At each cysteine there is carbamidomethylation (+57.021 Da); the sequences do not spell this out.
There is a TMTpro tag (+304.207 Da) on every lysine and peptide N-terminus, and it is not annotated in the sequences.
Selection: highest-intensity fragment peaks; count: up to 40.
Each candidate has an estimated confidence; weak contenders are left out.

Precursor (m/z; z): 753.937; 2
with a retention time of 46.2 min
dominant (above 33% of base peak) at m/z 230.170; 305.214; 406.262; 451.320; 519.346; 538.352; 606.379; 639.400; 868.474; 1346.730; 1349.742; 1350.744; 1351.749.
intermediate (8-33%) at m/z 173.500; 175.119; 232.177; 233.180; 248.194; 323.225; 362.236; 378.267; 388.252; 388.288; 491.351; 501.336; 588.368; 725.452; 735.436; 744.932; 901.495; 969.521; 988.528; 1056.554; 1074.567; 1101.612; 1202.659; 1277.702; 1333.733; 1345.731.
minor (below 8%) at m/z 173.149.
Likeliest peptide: TLSFDTSK
P(correct): 99%
PTMs: only the fixed ones
Formula: C55[13C]14H113N11[15N]4O21
Share of listed intensity explained: 59%
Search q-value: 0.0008
Precursor neutral mass: 1505.859 Da
Order not shown by the fragments: F4-D5
Assignments: 406.26 (b1) | 639.40 (y3) | 868.47 (b5) | 451.32 (y1) | 305.21 (tag ion) | 519.35 (b2) | 606.38 (b3) | 538.35 (y2) | 988.53 (y6) | 901.50 (y5) | 969.52 (b6) | 491.35 (a2) | 1101.61 (y7) | 378.27 (a1) | 1056.55 (b7) | 501.34 (b2-18) | 588.37 (b3-18) | 735.44 (b4-18) | 744.93 (prec-18^2+)

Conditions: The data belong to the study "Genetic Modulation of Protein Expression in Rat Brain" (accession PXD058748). Sampled organism(s): Rattus norvegicus. Sample details: material: whole brain. Cleaved with trypsin. Setup: Orbitrap Fusion, HCD.